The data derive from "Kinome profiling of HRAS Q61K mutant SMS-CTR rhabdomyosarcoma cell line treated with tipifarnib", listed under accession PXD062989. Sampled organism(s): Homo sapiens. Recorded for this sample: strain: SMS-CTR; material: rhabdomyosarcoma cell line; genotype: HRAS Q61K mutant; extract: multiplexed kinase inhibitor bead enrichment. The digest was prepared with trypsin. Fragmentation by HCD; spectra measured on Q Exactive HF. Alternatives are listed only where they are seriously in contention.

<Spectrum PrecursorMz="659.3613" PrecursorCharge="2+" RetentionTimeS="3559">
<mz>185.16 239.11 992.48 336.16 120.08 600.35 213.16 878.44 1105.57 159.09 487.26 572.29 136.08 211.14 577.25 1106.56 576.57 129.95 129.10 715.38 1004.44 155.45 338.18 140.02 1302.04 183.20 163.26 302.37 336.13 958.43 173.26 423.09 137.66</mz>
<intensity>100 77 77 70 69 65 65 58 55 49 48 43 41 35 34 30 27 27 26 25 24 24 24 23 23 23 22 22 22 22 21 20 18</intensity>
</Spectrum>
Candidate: LVINYDLPTNR
Match confidence: 0.99
Molecular formula: C59H96N16O18
Calculated monoisotopic mass: 1316.7089 Da
Matched intensity: 43%
Bonds covered: 6 of 10
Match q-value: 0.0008
Measured neutral mass: 1316.708 Da
Residues whose order the peaks leave open: L1-V2, P8-R11
Fragment matches: immonium Y at 136.08, a2 at 185.16, internal LP at 211.14, b2 at 213.16, y4 at 487.26, y5 at 600.35, y6 at 715.38, y7 at 878.44, y8 at 992.48, y9 at 1105.57